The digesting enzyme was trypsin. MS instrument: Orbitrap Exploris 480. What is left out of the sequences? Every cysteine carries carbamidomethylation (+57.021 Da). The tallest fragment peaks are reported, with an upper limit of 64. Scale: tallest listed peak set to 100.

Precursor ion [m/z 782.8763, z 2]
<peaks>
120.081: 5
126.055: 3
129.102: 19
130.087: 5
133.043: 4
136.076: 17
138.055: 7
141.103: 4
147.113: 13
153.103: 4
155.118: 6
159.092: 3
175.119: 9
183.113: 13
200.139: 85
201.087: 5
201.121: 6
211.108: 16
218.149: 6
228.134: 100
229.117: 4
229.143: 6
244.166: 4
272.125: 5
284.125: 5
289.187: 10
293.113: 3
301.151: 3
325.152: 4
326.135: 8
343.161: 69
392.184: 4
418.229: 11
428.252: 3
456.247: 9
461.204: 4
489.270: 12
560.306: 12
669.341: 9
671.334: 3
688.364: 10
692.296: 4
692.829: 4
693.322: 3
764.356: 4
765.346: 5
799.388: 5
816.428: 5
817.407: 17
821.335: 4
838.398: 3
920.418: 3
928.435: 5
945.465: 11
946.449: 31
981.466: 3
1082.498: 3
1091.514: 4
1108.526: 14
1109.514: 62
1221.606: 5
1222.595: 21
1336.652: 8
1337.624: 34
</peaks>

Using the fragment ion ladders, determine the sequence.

The precursor, m/z 782.8763 with charge state 2+, has neutral mass 1563.738 Da.

With water plus a proton (19.018) as the starting point, the y ladder from the C-terminus reads:
y1 147.113: +128.095 = K
y2 218.149: +71.036 = A
y3 289.187: +71.038 = A
y4 418.229: +129.042 = E
y5 489.270: +71.041 = A
y6 560.306: +71.036 = A
y7 688.364: +128.058 = Q
y8 817.407: +129.043 = a mass that would fit E
y9 946.449: +129.042 = E
y10 1109.514: +163.065 = Y
y11 1222.595: +113.081 = L/I
y12 1337.624: +115.029 = D
The gap from the last y ion to the whole peptide (MH+) is 227.12, which corresponds to a mass that would fit A + R, or L/I + N, or Q + V

b ions: N-terminus first, starting mass one proton (1.007):
b2 228.134: +227.127 = a mass that would fit A + R, or L/I + N, or Q + V
b3 343.161: +115.027 = D
b4 456.247: +113.086 = L/I

From these steps alone: [gap 227.127]DLYE[gap 129.043]QAAEAAK. Read L as L or I.

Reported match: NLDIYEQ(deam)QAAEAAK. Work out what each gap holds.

NL accounts for the 227.127 gap (calc. 227.127).
Q(deam) accounts for the 129.043 gap (calc. 129.043).
The peptide's calculated mass is 1563.742 Da.

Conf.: near certain
Peaks accounted for:
ion	m/z
y1	147.113
y2	218.149
y3	289.187
y4	418.229
y5	489.270
y6	560.306
y7	688.364
y8	817.407
y9	946.449
y10	1109.514
y11	1222.595
y12	1337.624
b2	228.134
b3	343.161
b4	456.247
y1-H2O	129.102
y1-NH3	130.087
y2-NH3	201.121
y7-NH3	671.334
y8-H2O	799.388
y9-H2O	928.435
b2-NH3	211.108
b3-H2O	325.152
b3-NH3	326.135
a2	200.139
a4	428.252
internal-AE	201.087
internal-LD	229.117
internal-AAE	272.125
internal-YE	293.113
internal-DIY	392.184
imm(Y)	136.076